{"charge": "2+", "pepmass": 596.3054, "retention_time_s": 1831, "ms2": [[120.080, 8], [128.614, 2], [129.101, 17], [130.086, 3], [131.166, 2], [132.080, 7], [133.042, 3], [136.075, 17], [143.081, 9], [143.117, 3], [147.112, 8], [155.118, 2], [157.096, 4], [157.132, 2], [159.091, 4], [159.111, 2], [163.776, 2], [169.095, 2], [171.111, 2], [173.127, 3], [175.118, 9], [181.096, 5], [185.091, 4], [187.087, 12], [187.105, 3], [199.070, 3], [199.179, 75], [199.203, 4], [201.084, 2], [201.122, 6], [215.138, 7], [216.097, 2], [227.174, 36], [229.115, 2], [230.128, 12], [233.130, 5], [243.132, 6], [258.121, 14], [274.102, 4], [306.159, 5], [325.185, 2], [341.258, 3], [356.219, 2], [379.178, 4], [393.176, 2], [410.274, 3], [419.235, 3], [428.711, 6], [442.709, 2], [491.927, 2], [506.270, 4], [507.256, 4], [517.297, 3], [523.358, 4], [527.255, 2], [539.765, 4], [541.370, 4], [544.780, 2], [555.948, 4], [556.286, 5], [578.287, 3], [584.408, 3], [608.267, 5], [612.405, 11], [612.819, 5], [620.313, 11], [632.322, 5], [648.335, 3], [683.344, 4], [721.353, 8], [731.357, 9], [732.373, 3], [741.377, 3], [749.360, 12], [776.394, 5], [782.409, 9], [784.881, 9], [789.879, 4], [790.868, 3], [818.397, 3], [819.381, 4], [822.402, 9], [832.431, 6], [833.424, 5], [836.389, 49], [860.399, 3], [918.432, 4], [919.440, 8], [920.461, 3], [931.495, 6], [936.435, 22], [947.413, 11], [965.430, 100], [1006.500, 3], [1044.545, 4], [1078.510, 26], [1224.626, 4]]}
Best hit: ILESENSLMR
Probability correct: 0.99
PTMs: none; Elemental formula: C49H86N14O18S; Calculated mass: 1190.5965 Da; Mass error: -0.2 ppm; Intensity explained: 49%; Bonds covered: 9 of 9; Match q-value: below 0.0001; Source protein: Translation initiation factor eIF2B subunit epsilon (eif-2bepsilon, Q18994); Neutral mass: 1190.596 Da; Order not fixed by the main ion series: none
Annotated peaks: 175.118 -> y(1); 306.159 -> y(2); 419.235 -> y(3); 506.270 -> y(4); 620.313 -> y(5); 749.360 -> y(6); 836.389 -> y(7); 965.430 -> y(8); 1078.510 -> y(9); 539.765 -> y(9)++; 227.174 -> b(2); 356.219 -> b(3); 731.357 -> y(6)-H2O; 947.413 -> y(8)-H2O; 199.179 -> a(2); 173.127 -> internal SL-CO; 201.122 -> internal SL; 215.138 -> internal LE-CO; 243.132 -> internal LE

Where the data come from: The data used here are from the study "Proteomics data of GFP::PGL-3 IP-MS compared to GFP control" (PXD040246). Sample origin: Caenorhabditis elegans. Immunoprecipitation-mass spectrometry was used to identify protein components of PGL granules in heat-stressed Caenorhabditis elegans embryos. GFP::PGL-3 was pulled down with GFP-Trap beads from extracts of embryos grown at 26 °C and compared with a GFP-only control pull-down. Experimental condition: material: embryos; treatment: heat stress (26 °C); extract: GFP-Trap immunoprecipitation. Cleaved with trypsin. The mass spectrometer used was Orbitrap Exploris 480, with HCD as the fragmentation method.